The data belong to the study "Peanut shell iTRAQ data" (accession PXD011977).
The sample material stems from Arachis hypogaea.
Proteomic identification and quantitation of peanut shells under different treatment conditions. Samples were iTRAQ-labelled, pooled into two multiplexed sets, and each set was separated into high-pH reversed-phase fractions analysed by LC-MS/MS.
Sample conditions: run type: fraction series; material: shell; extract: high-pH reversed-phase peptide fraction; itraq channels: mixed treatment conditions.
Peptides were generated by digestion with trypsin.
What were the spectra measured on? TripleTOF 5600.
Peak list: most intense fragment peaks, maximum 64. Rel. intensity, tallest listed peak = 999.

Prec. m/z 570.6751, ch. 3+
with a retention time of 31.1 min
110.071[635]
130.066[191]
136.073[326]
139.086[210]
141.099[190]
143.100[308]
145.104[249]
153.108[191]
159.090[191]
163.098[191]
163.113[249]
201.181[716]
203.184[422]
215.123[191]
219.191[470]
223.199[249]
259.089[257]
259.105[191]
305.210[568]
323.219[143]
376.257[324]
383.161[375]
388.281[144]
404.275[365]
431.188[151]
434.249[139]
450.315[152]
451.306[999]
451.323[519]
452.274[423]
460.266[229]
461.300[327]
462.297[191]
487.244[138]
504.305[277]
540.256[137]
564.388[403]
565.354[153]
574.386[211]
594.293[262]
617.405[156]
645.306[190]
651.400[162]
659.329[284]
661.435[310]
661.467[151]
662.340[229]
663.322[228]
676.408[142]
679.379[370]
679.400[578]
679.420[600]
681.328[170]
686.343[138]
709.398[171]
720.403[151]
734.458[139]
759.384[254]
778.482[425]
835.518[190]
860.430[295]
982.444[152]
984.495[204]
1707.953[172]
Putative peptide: (+304.21)-FLNVPSSPLK(+304.21)
Match probability: 0.99
Formula: C66[13C]14H132N18[15N]2O20 | Theoretical neutral mass: 1709.0337 Da | Precursor error: -17.7 ppm | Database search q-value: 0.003 | Taxon: Arachis hypogaea
Fragment ions:
451.323 → y1+
564.388 → y2+
661.467 → y3+
835.518 → y5+
452.274 → b1+
565.354 → b2+
679.400 → b3+
778.482 → b4+
651.400 → a3+
305.210 → intact tag